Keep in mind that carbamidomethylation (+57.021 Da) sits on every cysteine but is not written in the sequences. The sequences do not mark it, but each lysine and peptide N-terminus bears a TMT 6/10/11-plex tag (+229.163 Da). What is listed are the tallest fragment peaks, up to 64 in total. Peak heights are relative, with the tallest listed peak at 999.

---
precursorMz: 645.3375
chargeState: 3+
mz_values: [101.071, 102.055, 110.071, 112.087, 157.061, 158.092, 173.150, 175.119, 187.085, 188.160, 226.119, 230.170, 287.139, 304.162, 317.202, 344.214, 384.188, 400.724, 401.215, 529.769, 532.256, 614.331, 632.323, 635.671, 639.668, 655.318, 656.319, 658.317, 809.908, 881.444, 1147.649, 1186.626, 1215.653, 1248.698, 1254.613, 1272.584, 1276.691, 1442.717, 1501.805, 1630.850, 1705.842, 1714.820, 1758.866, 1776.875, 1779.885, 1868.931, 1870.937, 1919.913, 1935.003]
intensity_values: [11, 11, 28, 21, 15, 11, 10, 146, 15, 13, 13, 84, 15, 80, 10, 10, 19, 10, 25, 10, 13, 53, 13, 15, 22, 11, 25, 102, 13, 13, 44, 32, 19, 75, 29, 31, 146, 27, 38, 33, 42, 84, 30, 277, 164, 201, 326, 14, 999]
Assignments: 175.119: y1; 1276.691: b10; 658.317: y5; 230.170: tag ion; 304.162: y2; 1248.698: a10; 1147.649: b9; 1501.805: b12; 1630.850: b13; 639.668: parent-NH3³⁺; 112.087: imm R-NH3; 1215.653: y8; 287.139: y2-NH3; 632.323: b6; 101.071: imm Q; 158.092: y1-NH3; 102.055: imm E; 317.202: b1
Plausible peptides:
#1 SGSGGGSAKEPQEER: 0.99
Modifications: only the fixed ones
Elemental formula: C73[13C]8H134N22[15N]2O30
Intensity explained: 26%
Cleavages seen: 8 of 14
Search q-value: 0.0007
Protein's organism: Homo sapiens
Observed mass: 1932.991 Da

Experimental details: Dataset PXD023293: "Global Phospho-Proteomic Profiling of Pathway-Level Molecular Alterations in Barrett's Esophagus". Organism(s): Homo sapiens. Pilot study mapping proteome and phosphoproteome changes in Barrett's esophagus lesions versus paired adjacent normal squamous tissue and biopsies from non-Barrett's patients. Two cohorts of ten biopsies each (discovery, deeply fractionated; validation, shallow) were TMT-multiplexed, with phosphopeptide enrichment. Sample conditions: material: esophageal biopsy; multiplexed: Barrett's esophagus, paired adjacent normal and non-Barrett's control biopsies. The digesting enzyme was trypsin. What were the spectra measured on? Q Exactive HF-X. Peaks come from MaxQuant's processed lists, in which most multiply charged fragments are given as 1+.